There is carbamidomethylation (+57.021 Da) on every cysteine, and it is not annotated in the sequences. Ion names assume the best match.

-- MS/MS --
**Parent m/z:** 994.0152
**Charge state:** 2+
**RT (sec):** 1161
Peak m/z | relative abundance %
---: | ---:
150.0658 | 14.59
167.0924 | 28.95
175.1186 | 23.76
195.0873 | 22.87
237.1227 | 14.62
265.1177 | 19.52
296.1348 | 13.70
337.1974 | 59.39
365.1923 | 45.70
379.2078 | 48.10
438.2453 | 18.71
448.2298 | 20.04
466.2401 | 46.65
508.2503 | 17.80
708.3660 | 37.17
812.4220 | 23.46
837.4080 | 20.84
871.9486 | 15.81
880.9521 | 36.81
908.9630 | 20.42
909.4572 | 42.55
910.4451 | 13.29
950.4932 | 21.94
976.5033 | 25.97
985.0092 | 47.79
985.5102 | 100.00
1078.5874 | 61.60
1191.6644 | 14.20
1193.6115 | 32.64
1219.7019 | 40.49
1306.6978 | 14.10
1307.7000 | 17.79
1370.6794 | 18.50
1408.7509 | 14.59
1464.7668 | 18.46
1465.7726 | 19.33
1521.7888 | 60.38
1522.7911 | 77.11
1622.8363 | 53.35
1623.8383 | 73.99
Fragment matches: 167.0924 [int(GH-CO)], 175.1186 [y1], 195.0873 [int(GH)], 296.1348 [int(GHT)], 337.1974 [a4], 365.1923 [b4], 379.2078 [y3], 438.2453 [a5], 448.2298 [b5-H2O], 466.2401 [b5], 508.2503 [y4], 708.3660 [y6], 837.4080 [y7], 908.9630 [y17^2], 909.4572 [y17^2 M+1], 950.4932 [y8], 985.0092 [prec-H2O^2], 985.5102 [prec-H2O^2 M+1], 1078.5874 [y9], 1193.6115 [y10], 1306.6978 [y11], 1307.7000 [y11 M+1], 1464.7668 [y13], 1465.7726 [y13 M+1], 1521.7888 [y14], 1522.7911 [y14 M+1], 1622.8363 [y15], 1623.8383 [y15 M+1]
Top candidate: GLGHTGGTIDKLESIEGFR (confidence 99%)
Monoisotopic mass: 1986.0171 Da
Explained intensity: 81%
Bonds covered: 13 of 18
Source protein: Pyrimidine-nucleoside phosphorylase (Cthe_0678, A3DD84)
Protein's organism: Acetivibrio thermocellus

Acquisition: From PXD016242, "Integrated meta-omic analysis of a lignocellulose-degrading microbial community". Sample details: organism: SEM1b microbial consortium (Ruminiclostridium thermocellum, Coprothermobacter proteolyticus, Methanothermobacter thermautotrophicus and others); material: cells from culture; medium: spruce cellulose medium; time: 18 h. Proteolysis was carried out with trypsin. Spectra from Q Exactive, fragmentation method HCD.